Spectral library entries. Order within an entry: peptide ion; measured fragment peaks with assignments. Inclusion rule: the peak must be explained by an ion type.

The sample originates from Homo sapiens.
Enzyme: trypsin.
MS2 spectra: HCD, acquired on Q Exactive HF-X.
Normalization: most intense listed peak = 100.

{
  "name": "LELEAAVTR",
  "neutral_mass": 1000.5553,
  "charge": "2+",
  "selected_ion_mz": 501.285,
  "data": [[72.081, 5, "Imm-V"], [74.061, 1, "Imm-T"], [84.045, 8, "Imm-E-H2O"], [86.097, 100, "Imm-L/I"], [102.055, 12, "Imm-E"], [175.119, 8, "y1"], [215.139, 14, "a2"], [242.150, 1, "int. AAV"], [243.133, 13, "b2"], [446.270, 2, "y4"], [517.309, 7, "y5"], [646.353, 6, "y6"], [759.434, 9, "y7"], [888.477, 2, "y8"]]
}
Confidence in the match: 99%

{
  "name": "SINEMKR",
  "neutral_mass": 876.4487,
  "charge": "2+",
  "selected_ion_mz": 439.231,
  "data": [[84.045, 10, "Imm-E-H2O"], [84.081, 39, "Imm-K-NH3"], [86.097, 60, "Imm-L/I"], [87.056, 12, "Imm-N"], [101.108, 3, "Imm-K"], [102.055, 14, "Imm-E"], [104.053, 8, "Imm-M"], [112.087, 6, "Imm-R-NH3"], [158.092, 4, "y1-NH3"], [173.128, 100, "a2"], [175.119, 32, "y1"], [201.124, 17, "b2"], [244.091, 4, "int. NE"], [303.213, 6, "y2"], [315.163, 3, "b3"], [330.658, 2, "y5-NH3²⁺"], [339.172, 15, "y5²⁺"], [387.199, 5, "y6-NH3²⁺"], [395.714, 4, "y6²⁺"], [430.224, 3, "p-H2O²⁺"], [430.715, 7, "p-NH3²⁺"], [434.250, 6, "y3"], [563.298, 5, "y4"], [660.309, 6, "y5-NH3"], [677.339, 33, "y5"]]
}
Confidence in the match: 98%

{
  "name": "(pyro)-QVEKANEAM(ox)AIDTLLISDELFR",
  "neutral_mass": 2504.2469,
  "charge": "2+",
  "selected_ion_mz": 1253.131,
  "data": [[175.118, 24, "y1"], [322.184, 8, "y2"], [468.245, 9, "b4"], [521.270, 20, "b5-H2O"], [539.281, 25, "b5"], [564.312, 34, "y4"], [636.298, 8, "b6-NH3"], [653.326, 10, "b6"], [679.330, 8, "y5"], [765.355, 8, "b7-NH3"], [766.370, 52, "y6"], [782.365, 11, "b7"], [879.444, 24, "y7"], [918.467, 12, "y16-NH3²⁺"], [992.534, 25, "y8"], [1105.626, 15, "y9"], [1206.659, 38, "y10"], [1221.129, 100, "p-CH4SO²⁺"], [1244.611, 29, "p-NH3²⁺"], [1299.563, 19, "b12"], [1321.706, 39, "y11"], [1434.757, 24, "y12"], [1505.817, 35, "y13"], [1513.704, 8, "b14"], [1723.871, 16, "y15"]]
}
Confidence in the match: 99%

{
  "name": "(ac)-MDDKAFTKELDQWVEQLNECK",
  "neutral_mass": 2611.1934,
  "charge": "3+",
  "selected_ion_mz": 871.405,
  "data": [[250.121, 34, "y2"], [320.160, 31, "int. AFT"], [357.175, 23, "int. LDQ"], [417.174, 19, "b7-H2O²⁺"], [493.206, 33, "y4"], [585.237, 15, "b5-H2O"], [603.243, 21, "b5"], [606.292, 16, "y5"], [630.288, 15, "y10-NH3²⁺"], [668.809, 32, "b11²⁺"], [734.351, 27, "y6"], [845.379, 19, "y7-H2O"], [863.387, 97, "y7"], [866.395, 41, "b14-H2O²⁺"], [875.410, 17, "b14²⁺"], [962.460, 100, "y8"], [1148.543, 63, "y9"], [1276.595, 27, "y10"], [1319.568, 23, "b11-NH3"], [1391.640, 20, "y11"]]
}
Confidence in the match: 99%